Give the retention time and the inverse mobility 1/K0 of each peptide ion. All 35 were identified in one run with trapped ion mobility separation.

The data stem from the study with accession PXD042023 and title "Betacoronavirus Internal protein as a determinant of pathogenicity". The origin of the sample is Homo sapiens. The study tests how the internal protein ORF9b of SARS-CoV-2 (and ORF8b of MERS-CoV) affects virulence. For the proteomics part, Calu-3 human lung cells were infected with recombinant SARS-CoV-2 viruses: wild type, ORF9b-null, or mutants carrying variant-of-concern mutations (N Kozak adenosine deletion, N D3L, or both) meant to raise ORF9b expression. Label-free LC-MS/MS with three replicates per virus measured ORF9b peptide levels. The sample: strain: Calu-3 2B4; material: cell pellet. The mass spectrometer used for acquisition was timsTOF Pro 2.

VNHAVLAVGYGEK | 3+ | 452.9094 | 21.8 min | 0.744
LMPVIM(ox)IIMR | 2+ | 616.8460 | 49.8 min | 0.916
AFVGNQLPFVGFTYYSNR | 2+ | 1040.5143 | 50.4 min | 1.197
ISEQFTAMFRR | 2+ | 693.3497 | 34.6 min | 0.987
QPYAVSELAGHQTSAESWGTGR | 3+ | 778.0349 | 33.1 min | 0.920
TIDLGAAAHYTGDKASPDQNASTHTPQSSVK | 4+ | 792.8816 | 25.9 min | 0.936
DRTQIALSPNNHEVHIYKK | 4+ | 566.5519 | 20.4 min | 0.819
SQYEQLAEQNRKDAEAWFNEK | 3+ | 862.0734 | 35.6 min | 1.002
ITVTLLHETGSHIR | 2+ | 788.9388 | 27.0 min | 1.085
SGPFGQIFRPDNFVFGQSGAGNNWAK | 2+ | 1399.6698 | 48.4 min | 1.345
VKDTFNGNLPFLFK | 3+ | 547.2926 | 44.1 min | 0.828
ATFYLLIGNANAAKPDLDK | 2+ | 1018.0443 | 42.4 min | 1.234
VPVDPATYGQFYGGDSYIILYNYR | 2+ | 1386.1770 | 50.7 min | 1.357
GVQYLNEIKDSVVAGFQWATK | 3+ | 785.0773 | 51.3 min | 1.041
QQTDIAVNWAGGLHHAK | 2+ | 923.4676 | 27.4 min | 1.158
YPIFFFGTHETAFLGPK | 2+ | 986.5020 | 48.5 min | 1.235
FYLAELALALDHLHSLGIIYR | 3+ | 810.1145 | 55.5 min | 1.038
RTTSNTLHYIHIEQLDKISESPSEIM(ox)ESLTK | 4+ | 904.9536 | 51.3 min | 1.051
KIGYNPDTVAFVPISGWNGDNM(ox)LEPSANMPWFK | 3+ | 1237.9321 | 52.3 min | 1.122
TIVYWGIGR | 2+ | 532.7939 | 38.9 min | 0.860
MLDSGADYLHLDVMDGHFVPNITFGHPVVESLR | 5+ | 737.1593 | 50.7 min | 1.001
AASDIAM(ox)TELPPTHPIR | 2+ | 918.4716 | 29.6 min | 1.135
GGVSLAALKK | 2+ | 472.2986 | 19.9 min | 0.821
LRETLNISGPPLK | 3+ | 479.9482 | 31.7 min | 0.844
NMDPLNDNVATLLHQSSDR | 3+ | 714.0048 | 41.6 min | 0.975
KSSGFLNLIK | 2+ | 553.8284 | 33.3 min | 0.872
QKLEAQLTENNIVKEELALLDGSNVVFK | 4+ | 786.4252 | 51.6 min | 0.914
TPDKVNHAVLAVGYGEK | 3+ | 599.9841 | 22.7 min | 0.831
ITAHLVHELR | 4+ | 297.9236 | 18.0 min | 0.692
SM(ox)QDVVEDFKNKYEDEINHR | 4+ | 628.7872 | 34.4 min | 0.847
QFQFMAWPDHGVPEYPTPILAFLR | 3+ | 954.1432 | 55.8 min | 0.998
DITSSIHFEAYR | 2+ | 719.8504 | 36.3 min | 1.028
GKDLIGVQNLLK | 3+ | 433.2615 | 37.1 min | 0.762
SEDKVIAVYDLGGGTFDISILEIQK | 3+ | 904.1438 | 52.1 min | 1.018
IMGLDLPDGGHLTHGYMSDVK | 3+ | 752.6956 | 40.6 min | 0.934